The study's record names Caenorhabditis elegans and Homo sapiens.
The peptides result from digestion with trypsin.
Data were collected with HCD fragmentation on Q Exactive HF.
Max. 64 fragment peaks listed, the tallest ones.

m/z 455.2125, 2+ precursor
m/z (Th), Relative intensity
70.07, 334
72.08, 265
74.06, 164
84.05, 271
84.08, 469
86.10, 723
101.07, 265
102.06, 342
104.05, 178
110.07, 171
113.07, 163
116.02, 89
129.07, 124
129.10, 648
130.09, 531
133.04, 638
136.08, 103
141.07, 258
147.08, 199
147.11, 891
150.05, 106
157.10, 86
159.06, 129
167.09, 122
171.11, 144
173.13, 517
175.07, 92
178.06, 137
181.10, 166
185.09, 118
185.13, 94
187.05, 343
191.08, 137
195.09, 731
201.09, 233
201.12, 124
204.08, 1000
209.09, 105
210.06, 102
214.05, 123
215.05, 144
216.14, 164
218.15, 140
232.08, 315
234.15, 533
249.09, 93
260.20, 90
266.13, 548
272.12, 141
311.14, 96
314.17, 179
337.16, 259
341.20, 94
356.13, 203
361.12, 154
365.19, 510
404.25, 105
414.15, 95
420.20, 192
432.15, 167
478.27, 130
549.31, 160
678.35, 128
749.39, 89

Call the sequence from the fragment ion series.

With a charge of 2+, the precursor at m/z 455.2125 amounts to 908.410 Da as a neutral molecule.

y ladder from the C-terminus, baseline water + proton = 19.018:
y1 147.11: +128.09 = K
y2 234.15: +87.04 = S
y3 365.19: +131.04 = M
y4 478.27: +113.08 = L/I
y5 549.31: +71.04 = A
y6 678.35: +129.04 = E
y7 749.39: +71.04 = A
From the final y ion to the full peptide (MH+): 160.03 = C(+57.02)

In the b series, reading runs from the N-terminus and begins at a proton (1.007):
b2 232.08: +231.07 = possibly A + C(+57.02)
b3 361.12: +129.04 = E
b4 432.15: +71.03 = A

The matching peptide is C(cam)AEAIMSK; 908.410 Da is its calculated mass. These steps cannot tell L from I.

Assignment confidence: 0.99
Fragment assignments: 147.11 (y1 +K), 234.15 (y2 +S), 365.19 (y3 +M), 478.27 (y4 +I), 549.31 (y5 +A), 678.35 (y6 +E), 749.39 (y7 +A), 232.08 (b2 +C(cam)A), 361.12 (b3 +E), 432.15 (b4 +A), 129.10 (y1-H2O), 130.09 (y1-NH3), 216.14 (y2-H2O), 414.15 (b4-H2O), 133.04 (a1), 204.08 (a2), 272.12 (AEA internal), 314.17 (EAI internal), 84.05 (E-H2O immonium), 84.08 (K-NH3 immonium), 86.10 (L/I immonium), 102.06 (E immonium), 104.05 (M immonium)